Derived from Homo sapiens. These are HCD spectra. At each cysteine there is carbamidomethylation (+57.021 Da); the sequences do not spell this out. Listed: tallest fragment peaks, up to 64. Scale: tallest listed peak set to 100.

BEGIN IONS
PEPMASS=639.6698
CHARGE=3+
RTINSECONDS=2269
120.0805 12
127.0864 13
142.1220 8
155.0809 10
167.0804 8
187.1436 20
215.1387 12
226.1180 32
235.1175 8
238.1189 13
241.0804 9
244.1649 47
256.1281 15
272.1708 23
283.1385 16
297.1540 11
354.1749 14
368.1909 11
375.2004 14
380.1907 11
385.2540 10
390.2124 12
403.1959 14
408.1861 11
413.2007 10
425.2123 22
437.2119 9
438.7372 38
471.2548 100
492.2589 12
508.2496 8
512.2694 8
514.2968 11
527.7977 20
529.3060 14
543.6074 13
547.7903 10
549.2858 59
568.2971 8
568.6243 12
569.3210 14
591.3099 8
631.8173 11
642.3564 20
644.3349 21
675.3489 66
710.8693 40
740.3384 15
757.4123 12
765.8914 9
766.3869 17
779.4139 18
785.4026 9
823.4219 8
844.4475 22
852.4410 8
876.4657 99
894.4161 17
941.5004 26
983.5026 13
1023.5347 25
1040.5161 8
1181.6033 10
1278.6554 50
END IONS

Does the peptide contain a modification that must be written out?
None.

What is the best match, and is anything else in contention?
ITGPQAAPSAFPHQELPR
Confidence: 99%

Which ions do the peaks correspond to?
imm. F 120.0805; internal-GP-CO 127.0864; internal-GP 155.0809; a2 187.1436; b2 215.1387; internal-PQ 226.1180; internal-PH 235.1175; internal-TGP-H2O 238.1189; a3 244.1649; internal-TGP 256.1281; y2 272.1708; internal-GPQ 283.1385; internal-PQA 297.1540; internal-GPQA 354.1749; internal-PQAA 368.1909; y3 385.2540; y6^2+ 390.2124; internal-PSAF 403.1959; y7^2+ 438.7372; internal-HQEL 508.2496; y8^2+ 512.2694; y4 514.2968; y9^2+ 547.7903; y15^3+ 549.2858; y10^2+ 591.3099; y5 642.3564; y12^2+ 675.3489; y13^2+ 710.8693; y14-H2O^2+ 765.8914; y14-NH3^2+ 766.3869; y6 779.4139; b9 823.4219; y7 876.4657; y8 1023.5347; y10 1181.6033; y11 1278.6554